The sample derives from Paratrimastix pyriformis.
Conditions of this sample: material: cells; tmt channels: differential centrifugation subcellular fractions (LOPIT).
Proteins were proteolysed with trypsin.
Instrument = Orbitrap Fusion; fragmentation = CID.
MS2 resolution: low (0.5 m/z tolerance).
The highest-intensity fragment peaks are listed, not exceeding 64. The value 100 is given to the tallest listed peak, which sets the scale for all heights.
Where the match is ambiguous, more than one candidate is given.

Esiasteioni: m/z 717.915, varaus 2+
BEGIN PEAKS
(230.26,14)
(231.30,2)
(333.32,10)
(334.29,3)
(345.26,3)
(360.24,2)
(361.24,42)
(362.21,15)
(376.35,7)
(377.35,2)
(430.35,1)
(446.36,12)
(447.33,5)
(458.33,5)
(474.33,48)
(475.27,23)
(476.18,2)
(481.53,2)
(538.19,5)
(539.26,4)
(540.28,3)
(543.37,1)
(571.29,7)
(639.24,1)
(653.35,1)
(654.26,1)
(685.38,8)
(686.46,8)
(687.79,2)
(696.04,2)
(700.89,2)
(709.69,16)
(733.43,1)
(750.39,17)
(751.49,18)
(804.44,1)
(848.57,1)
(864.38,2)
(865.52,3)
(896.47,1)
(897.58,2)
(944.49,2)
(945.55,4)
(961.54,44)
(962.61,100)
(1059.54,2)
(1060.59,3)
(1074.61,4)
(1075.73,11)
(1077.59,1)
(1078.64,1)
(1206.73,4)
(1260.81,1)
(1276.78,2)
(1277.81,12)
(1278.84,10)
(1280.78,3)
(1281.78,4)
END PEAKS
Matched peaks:
* 474.33 = b2+
* 961.54 = y6+
* 361.24 = b1+
* 750.39 = y4+
* 709.69 = p-NH3++
* 362.21 = b1+ iso1
* 446.36 = a2+
* 333.32 = a1+
* 685.38 = b4+
* 376.35 = y1+
* 571.29 = b3+
* 1074.61 = y7+
* 944.49 = y6-NH3+
* 864.38 = y5+
* 377.35 = y1+ iso1
* 1059.54 = b7+
* 896.47 = b6+
* 543.37 = a3+
* 653.35 = y3+
Leading candidate: (tmt)-MIPNPNYK(tmt) [firm]
Chemical formula: C60[13C]8H109N13[15N]2O16S; Explained intensity: 47%; Cleavages seen: 7 of 7; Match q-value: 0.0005; Source protein: Calnexin 1 (PAPYR_8154, A0ABQ8UFE8); Organism: Paratrimastix pyriformis; Observed mass: 1433.815 Da; Residues whose order the peaks leave open: none